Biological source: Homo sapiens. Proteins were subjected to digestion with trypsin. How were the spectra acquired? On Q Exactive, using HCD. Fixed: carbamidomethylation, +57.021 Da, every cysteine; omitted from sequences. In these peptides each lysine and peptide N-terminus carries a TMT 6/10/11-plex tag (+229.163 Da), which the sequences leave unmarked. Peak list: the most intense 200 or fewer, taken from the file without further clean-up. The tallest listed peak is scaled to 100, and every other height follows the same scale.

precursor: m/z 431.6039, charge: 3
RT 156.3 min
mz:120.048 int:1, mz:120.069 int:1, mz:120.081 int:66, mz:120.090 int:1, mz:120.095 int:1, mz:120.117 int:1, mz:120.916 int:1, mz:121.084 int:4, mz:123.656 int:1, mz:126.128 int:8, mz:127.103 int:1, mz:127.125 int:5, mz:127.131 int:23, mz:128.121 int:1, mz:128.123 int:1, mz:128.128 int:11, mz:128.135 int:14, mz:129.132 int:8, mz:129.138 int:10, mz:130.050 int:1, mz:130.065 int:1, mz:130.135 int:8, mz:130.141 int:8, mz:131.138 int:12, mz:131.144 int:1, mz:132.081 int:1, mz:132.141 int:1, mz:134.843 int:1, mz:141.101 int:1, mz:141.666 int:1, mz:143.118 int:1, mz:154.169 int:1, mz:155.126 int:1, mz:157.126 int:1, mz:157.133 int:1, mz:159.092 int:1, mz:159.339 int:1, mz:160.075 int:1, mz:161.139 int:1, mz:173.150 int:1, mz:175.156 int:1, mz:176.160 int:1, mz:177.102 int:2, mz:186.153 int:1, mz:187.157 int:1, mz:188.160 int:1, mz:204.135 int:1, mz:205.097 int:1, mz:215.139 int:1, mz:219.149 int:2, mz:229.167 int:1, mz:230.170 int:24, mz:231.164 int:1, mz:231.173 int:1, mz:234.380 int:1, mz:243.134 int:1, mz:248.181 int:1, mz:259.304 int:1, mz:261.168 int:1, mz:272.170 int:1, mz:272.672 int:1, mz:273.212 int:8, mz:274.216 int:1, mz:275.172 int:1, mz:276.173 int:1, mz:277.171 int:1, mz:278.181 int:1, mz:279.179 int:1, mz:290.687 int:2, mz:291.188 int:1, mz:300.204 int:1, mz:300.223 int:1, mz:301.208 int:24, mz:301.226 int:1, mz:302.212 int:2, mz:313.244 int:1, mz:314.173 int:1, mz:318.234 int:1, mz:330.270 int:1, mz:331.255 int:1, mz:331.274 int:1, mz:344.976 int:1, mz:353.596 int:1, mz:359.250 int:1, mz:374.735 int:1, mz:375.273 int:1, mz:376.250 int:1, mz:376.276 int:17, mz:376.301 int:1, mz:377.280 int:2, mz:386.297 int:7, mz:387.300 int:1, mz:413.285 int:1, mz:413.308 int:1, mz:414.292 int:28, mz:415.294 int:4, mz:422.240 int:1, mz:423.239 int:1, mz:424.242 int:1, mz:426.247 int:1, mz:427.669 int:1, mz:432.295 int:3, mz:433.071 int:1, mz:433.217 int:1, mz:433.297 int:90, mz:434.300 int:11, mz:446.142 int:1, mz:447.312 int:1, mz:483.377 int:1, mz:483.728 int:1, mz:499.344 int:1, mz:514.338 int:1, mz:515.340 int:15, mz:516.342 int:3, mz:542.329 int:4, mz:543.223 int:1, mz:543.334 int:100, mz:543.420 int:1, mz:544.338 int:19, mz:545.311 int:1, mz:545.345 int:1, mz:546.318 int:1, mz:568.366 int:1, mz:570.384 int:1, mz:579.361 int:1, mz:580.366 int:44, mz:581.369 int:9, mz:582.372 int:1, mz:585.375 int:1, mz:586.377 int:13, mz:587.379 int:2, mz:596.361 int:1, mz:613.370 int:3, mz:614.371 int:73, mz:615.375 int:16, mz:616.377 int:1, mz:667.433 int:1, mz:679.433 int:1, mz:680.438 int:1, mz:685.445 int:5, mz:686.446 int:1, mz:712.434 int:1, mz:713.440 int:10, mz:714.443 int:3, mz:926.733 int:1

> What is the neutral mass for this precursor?
With 1.00728 as the proton mass, (m/z − 1.00728) × 3 = 1291.790 Da.

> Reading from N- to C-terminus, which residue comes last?
Lysine, written K.

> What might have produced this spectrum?
#1 ALEAVFGK (99%)

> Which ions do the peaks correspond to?
543.334 is b3, 433.297 is y2, 614.371 is b4, 120.081 is immonium F, 580.366 is y3, 414.292 is b2, 301.208 is b1, 230.170 is tag ion, 127.131 is reporter ion, 544.338 is b3 iso1, 376.276 is y1, 615.375 is b4 iso1, 515.340 is a3, 128.135 is reporter ion, 586.377 is a4, 131.138 is reporter ion, 128.128 is reporter ion, 434.300 is y2 iso1, 713.440 is b5, 129.138 is reporter ion, 581.369 is y3 iso1, 130.141 is reporter ion, 130.135 is reporter ion, 129.132 is reporter ion, 273.212 is a1, 126.128 is reporter ion, 386.297 is a2, 685.445 is a5, 127.125 is reporter ion, 415.294 is b2 iso1, 516.342 is a3 iso1, 714.443 is b5 iso1, 587.379 is a4 iso1, 302.212 is b1 iso1, 177.102 is internal FG-CO, 290.687 is y3 2+, 377.280 is y1 iso1, 205.097 is internal FG, 231.173 is tag ion iso1, 686.446 is a5 iso1, 616.377 is b4 iso2, 679.433 is y4, 387.300 is a2 iso1, 596.361 is b4-H2O, 274.216 is a1 iso1, 131.144 is reporter ion, 359.250 is y1-NH3, 128.123 is reporter ion, 545.345 is b3 iso2, 680.438 is y4 iso1, 314.173 is internal LEA, 582.372 is y3 iso2, 132.141 is reporter ion iso1, 128.121 is reporter ion, 243.134 is internal LE, 291.188 is y3 2+ iso1, 215.139 is internal LE-CO

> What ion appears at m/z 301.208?
What appears at m/z 301.208 is b1, namely the first residue (A), charge 1+.

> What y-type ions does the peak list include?
y1, y2, y3 and y4.

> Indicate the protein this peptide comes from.
RNA-binding motif protein, X chromosome (RBMX, P38159), residues 23 to 30.